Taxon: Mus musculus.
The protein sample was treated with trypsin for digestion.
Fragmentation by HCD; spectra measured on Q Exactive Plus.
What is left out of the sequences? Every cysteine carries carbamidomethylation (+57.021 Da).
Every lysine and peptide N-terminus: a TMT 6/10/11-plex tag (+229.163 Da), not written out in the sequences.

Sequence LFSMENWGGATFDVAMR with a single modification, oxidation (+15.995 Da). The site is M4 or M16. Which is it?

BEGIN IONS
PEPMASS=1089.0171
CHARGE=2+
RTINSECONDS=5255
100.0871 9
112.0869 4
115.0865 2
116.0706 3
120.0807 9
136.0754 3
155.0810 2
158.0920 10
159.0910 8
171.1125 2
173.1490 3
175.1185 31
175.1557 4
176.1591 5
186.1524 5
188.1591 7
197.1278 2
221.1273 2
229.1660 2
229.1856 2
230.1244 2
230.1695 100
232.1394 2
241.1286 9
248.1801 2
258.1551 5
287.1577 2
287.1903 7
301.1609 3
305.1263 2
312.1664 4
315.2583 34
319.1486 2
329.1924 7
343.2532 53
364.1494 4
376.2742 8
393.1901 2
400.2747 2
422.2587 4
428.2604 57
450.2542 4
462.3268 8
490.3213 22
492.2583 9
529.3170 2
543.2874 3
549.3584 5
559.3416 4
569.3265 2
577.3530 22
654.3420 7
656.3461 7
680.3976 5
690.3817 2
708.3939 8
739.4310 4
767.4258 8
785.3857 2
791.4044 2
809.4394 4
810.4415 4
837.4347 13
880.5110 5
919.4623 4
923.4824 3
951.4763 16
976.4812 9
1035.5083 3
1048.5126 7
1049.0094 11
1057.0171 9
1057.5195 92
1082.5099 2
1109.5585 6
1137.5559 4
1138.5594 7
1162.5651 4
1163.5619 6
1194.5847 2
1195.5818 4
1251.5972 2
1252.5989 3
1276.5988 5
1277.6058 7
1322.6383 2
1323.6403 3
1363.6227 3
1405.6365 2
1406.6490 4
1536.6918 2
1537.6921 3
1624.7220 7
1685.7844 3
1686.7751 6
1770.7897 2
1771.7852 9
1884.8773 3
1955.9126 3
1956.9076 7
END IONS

The assignment to M16 agrees with y4 at 492.2583, b5 at 837.4347 and b6 at 951.4763, while the assignment to M4 does not. The modification sits at M16, so the peptide is LFSMENWGGATFDVAM(ox)R.

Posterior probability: 99%
Peak labels:
112.09: imm. R-NH3
120.08: imm. F
158.09: y1-NH3
159.09: imm. W
175.12: y1
230.17: cleaved tag
258.16: y2-CH4SO
305.13: y2-NH3
315.26: a1
329.19: y3-CH4SO
343.25: b1
364.15: TFD internal
393.19: y3
428.26: y4-CH4SO
462.33: a2
490.32: b2
492.26: y4
543.29: y5-CH4SO
549.36: a3
559.34: b3-H2O
577.35: b3
680.40: a4
690.38: b4-H2O
708.39: b4
791.40: y7-CH4SO
809.44: a5
810.44: a5 isotope
837.43: b5
919.46: y9-CH4SO
923.48: a6
951.48: b6
976.48: y10-CH4SO
1057.02: p-CH4SO++
1109.56: a7
1137.56: b7
1162.57: y11-CH4SO
1163.56: y11-CH4SO isotope
1194.58: b8
1251.60: b9
1252.60: b9 isotope
1276.60: y12-CH4SO
1277.61: y12-CH4SO isotope
1322.64: b10
1323.64: b10 isotope
1405.64: y13-CH4SO
1406.65: b11-NH3
1536.69: y14-CH4SO
1537.69: y14-CH4SO isotope
1685.78: b13
1770.79: y16-CH4SO